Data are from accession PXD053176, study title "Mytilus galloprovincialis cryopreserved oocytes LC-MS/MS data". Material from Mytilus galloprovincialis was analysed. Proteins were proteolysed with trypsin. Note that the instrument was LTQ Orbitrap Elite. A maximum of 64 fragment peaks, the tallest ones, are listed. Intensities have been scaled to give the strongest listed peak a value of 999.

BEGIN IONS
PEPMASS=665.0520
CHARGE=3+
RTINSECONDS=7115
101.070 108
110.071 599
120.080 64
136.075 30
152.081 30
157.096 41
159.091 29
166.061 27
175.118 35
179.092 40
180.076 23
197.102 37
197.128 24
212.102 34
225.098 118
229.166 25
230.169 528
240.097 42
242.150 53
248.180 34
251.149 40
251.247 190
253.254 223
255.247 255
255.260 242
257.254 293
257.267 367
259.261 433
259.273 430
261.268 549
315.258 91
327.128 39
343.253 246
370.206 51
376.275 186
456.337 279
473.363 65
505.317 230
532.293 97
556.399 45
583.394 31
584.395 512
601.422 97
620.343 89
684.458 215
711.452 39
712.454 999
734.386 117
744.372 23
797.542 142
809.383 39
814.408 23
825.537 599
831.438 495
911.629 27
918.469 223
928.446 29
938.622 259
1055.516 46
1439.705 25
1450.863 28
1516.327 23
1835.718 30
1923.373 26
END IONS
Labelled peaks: 376.275 -> y1 | 505.317 -> y2 | 620.343 -> y3 | 734.386 -> y4 | 831.438 -> y5 | 918.469 -> y6 | 343.253 -> b1 | 456.337 -> b2 | 584.395 -> b3 | 712.454 -> b4 | 825.537 -> b5 | 938.622 -> b6 | 814.408 -> y5-NH3 | 315.258 -> a1 | 556.399 -> a3 | 684.458 -> a4 | 797.542 -> a5 | 197.102 -> internal HS-CO | 212.102 -> internal PN | 225.098 -> internal HS | 242.150 -> internal LQ | 251.149 -> internal IH | 327.128 -> internal PND | 370.206 -> internal LQQ | 101.070 -> imm(Q) | 110.071 -> imm(H) | 230.169 -> whole tag
Peptide matches:
* (+229.16)-ILQQIIHSPNDEK(+229.16)	0.99
PTMs: a TMT 6/10/11-plex tag on the N-terminus and a TMT 6/10/11-plex tag on K13 | Chemical formula: C83[13C]8H151N21[15N]2O26 | Calculated mass: 1992.1410 Da | Precursor error: -3.4 ppm | Bond coverage: 12 of 12 | Species: Mytilus galloprovincialis | Precursor neutral mass: 1992.134 Da